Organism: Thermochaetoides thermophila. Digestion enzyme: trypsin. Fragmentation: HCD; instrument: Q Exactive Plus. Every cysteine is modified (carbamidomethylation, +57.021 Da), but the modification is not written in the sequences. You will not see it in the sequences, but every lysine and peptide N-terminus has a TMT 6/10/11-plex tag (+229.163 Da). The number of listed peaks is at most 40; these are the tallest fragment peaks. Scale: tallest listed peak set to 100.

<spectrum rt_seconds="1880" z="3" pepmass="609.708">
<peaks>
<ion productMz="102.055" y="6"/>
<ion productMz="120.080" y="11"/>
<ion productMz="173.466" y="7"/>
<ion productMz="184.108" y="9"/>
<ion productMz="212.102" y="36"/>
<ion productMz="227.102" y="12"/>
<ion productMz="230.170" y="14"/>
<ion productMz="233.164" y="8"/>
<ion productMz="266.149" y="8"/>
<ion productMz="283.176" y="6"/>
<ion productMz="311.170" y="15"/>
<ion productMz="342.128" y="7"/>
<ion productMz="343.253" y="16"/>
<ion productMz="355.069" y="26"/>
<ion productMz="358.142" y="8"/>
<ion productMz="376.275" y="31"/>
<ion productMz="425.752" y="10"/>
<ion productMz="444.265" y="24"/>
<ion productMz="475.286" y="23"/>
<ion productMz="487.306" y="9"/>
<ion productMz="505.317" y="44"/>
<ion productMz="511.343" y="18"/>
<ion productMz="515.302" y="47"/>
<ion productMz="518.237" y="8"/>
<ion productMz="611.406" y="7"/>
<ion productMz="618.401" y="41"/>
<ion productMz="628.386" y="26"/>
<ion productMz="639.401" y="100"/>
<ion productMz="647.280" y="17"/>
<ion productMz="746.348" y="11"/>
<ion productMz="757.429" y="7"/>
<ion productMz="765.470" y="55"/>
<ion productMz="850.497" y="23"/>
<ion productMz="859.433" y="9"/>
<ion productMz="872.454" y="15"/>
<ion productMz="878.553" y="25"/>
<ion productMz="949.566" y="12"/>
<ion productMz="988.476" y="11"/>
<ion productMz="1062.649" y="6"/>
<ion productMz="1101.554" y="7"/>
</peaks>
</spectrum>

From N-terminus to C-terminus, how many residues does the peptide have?
A total of 12 residues.

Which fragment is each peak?
376.275 → y1 +K
505.317 → y2 +E
618.401 → y3 +L
765.470 → y4 +F
878.553 → y5 +L
343.253 → b1 +L
511.343 → b3 +PA
639.401 → b4 +Q
850.497 → b6 +PN
949.566 → b7 +V
1062.649 → b8 +L
487.306 → y2-H2O
611.406 → a4
184.108 → internal PN-CO
212.102 → internal PN
311.170 → internal PNV
102.055 → immonium E
120.080 → immonium F
230.170 → cleaved tag

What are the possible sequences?
LPAQPNVLFLEK
Probability correct: 99%

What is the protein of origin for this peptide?
L-ornithine N(5)-monooxygenase [NAD(P)H] (CTHT_0021170, G0S8B7, Chaetomium thermophilum), residues 84 to 95.

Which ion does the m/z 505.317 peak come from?
You are looking at y2 at m/z 505.317, which corresponds to the last 2 residues (EK), charge 1+.